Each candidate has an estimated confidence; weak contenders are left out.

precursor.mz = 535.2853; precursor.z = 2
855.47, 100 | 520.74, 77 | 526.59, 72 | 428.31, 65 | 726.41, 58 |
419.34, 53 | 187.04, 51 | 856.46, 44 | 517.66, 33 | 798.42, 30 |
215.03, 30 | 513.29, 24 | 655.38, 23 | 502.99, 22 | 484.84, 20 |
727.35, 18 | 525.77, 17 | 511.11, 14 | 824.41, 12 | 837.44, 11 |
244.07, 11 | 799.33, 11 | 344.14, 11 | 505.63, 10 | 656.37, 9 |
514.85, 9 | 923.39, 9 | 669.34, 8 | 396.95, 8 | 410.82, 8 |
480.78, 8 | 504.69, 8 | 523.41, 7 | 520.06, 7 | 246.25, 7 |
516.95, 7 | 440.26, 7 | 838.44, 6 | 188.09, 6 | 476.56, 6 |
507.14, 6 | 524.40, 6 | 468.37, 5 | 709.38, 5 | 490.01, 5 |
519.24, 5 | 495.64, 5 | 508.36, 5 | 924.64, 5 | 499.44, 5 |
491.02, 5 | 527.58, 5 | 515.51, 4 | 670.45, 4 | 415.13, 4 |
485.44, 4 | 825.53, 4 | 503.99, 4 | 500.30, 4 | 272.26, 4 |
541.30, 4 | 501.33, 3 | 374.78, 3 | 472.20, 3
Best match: TLEANTH[+57.0215]VK
How sure: highly likely, 90%
Calculated monoisotopic mass: 1068.5564 Da
Taxon: Mus musculus
Residues whose order the peaks leave open: none
Matched peaks: {"a2": 187.04, "b2": 215.03, "y2": 246.25, "b3": 344.14, "y7²⁺": 428.31, "y3": 440.26, "y8²⁺": 484.84, "y4-H2O": 523.41, "precursor-H2O²⁺": 526.59, "y4": 541.30, "y5": 655.38, "y5 M+1": 656.37, "y6-NH3": 709.38, "y6": 726.41, "y6 M+1": 727.35, "b7": 824.41, "b7 M+1": 825.53, "y7-H2O": 837.44, "y7": 855.47, "y7 M+1": 856.46, "b8": 923.39}

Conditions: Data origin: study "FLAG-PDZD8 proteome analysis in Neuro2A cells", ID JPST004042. organism=Mus musculus. Sample details: strain: Neuro2A; material: cells; extract: anti-FLAG immunoprecipitate, SDS-PAGE separated. Digest: trypsin. The measurements were made on LTQ Orbitrap. Fragment m/z values are accurate only to about 0.5.